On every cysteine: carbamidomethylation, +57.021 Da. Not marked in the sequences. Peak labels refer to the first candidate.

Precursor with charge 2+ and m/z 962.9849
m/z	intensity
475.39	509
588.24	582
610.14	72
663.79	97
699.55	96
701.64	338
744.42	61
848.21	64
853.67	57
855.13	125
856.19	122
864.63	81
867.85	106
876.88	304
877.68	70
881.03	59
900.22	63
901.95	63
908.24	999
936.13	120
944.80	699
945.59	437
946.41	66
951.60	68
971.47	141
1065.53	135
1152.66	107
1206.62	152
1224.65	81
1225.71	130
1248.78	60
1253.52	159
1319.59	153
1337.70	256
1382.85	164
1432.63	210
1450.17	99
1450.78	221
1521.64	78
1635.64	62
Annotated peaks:
m/z 475.39: y4
m/z 588.24: y5
m/z 701.64: y6
m/z 864.63: y7
m/z 951.60: y8
m/z 1065.53: y9
m/z 1152.66: y10
m/z 1253.52: y11
m/z 1382.85: y12
m/z 1224.65: b11
m/z 1337.70: b12
m/z 1450.78: b13
m/z 1521.64: b14
m/z 1635.64: b15
m/z 848.21: y15-H2O++
m/z 1206.62: b11-H2O
m/z 1319.59: b12-H2O
m/z 1432.63: b13-H2O
Sequence: VLQTTETSNSYIIANDR
Reliability: 0.99
Formula: C81H133N23O31
Calculated monoisotopic mass: 1923.9538 Da
Precursor mass error: +0.8 ppm
Intensity explained: 46%
Bond coverage: 11 of 16
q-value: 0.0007
Cleavage: one end was not made by the enzyme
Residues whose order the peaks leave open: V1-T5, D16-R17

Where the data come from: The biological material was derived from Verticillium longisporum. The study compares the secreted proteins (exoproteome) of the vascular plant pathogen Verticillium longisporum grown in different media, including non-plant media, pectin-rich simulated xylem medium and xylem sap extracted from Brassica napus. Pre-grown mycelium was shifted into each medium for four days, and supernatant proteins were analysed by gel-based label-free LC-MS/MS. The sample: strain: Vl43; material: culture supernatant (exoproteome); medium: simulated xylem medium; time: 4 days in test medium after 4 days pre-culture. Digestion enzyme: trypsin. Acquired on LTQ Orbitrap Velos with CID. Fragment masses are of low resolution, good to about 0.5 m/z.